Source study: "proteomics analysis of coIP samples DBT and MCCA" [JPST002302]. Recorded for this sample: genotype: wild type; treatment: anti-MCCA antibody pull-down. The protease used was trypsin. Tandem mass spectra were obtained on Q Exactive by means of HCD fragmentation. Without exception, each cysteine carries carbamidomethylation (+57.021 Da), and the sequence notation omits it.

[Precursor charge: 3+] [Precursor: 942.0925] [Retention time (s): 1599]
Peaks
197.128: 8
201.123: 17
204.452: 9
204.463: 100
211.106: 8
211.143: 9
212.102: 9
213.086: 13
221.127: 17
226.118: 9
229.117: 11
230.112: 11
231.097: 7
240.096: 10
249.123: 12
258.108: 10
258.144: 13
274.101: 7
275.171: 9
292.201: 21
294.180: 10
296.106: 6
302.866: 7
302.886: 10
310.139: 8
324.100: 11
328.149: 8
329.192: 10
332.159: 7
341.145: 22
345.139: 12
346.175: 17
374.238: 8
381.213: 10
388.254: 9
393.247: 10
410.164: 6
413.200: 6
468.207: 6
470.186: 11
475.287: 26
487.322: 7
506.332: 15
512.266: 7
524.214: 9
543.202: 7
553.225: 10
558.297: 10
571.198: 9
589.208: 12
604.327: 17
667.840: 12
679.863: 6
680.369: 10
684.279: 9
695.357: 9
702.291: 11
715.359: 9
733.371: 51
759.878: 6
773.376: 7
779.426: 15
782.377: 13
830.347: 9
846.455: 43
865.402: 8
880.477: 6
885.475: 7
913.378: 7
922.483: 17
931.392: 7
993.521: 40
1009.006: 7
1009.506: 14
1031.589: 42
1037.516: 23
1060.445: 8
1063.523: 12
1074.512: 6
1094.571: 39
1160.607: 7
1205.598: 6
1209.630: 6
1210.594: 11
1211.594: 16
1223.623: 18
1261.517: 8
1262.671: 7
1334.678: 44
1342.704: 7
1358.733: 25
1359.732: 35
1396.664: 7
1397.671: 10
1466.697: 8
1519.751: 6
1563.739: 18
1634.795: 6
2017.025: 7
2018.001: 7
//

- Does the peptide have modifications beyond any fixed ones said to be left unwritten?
  Negative.

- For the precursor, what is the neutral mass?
  2823.256 Da, i.e. (m/z − 1.00728) × 3.

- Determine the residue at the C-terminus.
  Residue: lysine (K).

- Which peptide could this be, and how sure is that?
  ATGDEDLQTENSPDQETFLEESLQK
Est. probability: 0.99

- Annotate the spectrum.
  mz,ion
212.10,b(3)-H2O
230.11,b(3)
258.14,y(2)-NH3
274.10,internal TGD
275.17,y(2)
341.15,internal PDQ
345.14,b(4)
388.25,y(3)
470.19,internal PDQE
475.29,y(4)
571.20,b(6)-H2O
589.21,b(6)
604.33,y(5)
684.28,b(7)-H2O
702.29,b(7)
715.36,y(6)-H2O
733.37,y(6)
773.38,y(13)-H2O++
782.38,y(13)++
830.35,b(8)
846.46,y(7)
913.38,b(9)-H2O
931.39,b(9)
993.52,y(8)
1060.45,b(10)
1094.57,y(9)
1205.60,y(10)-H2O
1223.62,y(10)
1261.52,b(12)
1466.70,y(12)
1563.74,y(13)